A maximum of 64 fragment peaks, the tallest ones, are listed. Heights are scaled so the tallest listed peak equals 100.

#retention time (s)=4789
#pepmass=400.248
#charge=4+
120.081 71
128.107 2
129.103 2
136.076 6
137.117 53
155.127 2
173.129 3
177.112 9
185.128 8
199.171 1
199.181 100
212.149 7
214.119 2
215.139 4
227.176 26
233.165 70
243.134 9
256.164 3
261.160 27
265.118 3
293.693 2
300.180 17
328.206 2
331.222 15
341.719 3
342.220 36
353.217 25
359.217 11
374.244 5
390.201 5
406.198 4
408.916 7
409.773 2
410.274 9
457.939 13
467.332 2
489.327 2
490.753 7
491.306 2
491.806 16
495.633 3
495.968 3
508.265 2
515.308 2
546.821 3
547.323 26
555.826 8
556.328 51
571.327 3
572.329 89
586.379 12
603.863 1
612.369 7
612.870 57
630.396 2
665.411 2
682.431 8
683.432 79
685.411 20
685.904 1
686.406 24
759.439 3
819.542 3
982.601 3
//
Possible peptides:
* IIFLEYK(+8)PPK(+8)PAR(+10) [almost certain]
Monoisotopic mass: 1596.9602 Da; Neutral mass: 1596.963 Da; Residues whose order the peaks leave open: none
Ion assignments:
ion	m/z
imm. F	120.08
imm. Y	136.08
y3^2+	177.11
y1	185.13
a2	199.18
internal LE-28	215.14
b2	227.18
internal IF-28	233.17
internal LE	243.13
y2	256.16
internal IF	261.16
y5^2+	293.69
internal YK(+8)	300.18
y8^3+	328.21
internal K(+8)PP	331.22
y6^2+	342.22
y3	353.22
b3	374.24
internal FLE	390.20
internal LEY	406.20
y10^3+	408.92
y7^2+	410.27
y11^3+	457.94
internal K(+8)PPK(+8)	467.33
y4	489.33
y8^2+	491.81
y12^3+	495.63
y12^3+ isotope	495.97
b9-17^2+	546.82
y9-18^2+	547.32
y9^2+	556.33
y5	586.38
y10-18^2+	603.86
y10^2+	612.87
y6	683.43
y11^2+	686.41
y7	819.54
y8	982.60

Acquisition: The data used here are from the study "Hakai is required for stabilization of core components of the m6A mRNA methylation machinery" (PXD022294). Origin (species): Drosophila melanogaster. The sample: strain: S2R+; material: cells; silac mix: Hakai knockdown (heavy) vs lacZ control knockdown (light), forward. Proteolytic enzyme: trypsin. Precursors were fragmented using HCD; instrument: Q Exactive Plus.